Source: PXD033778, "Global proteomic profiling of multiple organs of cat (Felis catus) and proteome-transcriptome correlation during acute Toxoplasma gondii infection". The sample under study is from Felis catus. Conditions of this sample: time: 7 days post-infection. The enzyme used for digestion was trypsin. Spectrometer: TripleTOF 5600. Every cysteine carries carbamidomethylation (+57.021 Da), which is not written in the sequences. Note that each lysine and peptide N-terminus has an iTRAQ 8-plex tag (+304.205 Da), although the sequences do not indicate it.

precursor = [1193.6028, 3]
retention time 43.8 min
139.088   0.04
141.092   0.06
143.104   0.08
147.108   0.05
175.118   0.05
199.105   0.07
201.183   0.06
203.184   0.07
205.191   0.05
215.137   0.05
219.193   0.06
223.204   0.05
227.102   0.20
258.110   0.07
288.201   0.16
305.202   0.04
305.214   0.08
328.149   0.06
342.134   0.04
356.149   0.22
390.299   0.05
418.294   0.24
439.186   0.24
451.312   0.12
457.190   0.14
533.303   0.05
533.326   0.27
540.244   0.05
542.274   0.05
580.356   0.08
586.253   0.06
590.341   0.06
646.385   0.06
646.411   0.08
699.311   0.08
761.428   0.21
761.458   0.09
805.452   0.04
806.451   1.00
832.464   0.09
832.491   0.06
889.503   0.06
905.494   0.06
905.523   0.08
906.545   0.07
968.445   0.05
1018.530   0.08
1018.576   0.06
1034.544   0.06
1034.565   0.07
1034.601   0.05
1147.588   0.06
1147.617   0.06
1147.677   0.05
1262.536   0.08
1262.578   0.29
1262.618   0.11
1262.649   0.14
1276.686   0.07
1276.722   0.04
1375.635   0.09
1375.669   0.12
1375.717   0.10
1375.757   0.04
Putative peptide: IDLDAGEEDIQETPEETIEIEVPEEK
Assignment confidence: near certain
Other contenders: none
Calculated monoisotopic mass: 3577.7872 Da
Error: -0.2 ppm
Share of listed intensity explained: 52%
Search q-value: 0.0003
Observed mass: 3577.787 Da
Order not shown by the fragments: Q11-I18, E19-I20, P23-E24
Marked peaks:
- int. TP, 199.105
- int. TI, 215.137
- int. PE, 227.102
- int. ETP, 328.149
- a1, 390.299
- b1, 418.294
- y1, 451.312
- int. ETPE, 457.190
- b2, 533.326
- y2, 580.356
- b3, 646.411
- int. PEETIE, 699.311
- b4, 761.428
- y4, 806.451
- b5, 832.464
- b6, 889.503
- y5, 905.523
- b7, 1018.530
- y6, 1034.565
- b8, 1147.588
- b9, 1262.618
- y8, 1276.686
- b10, 1375.669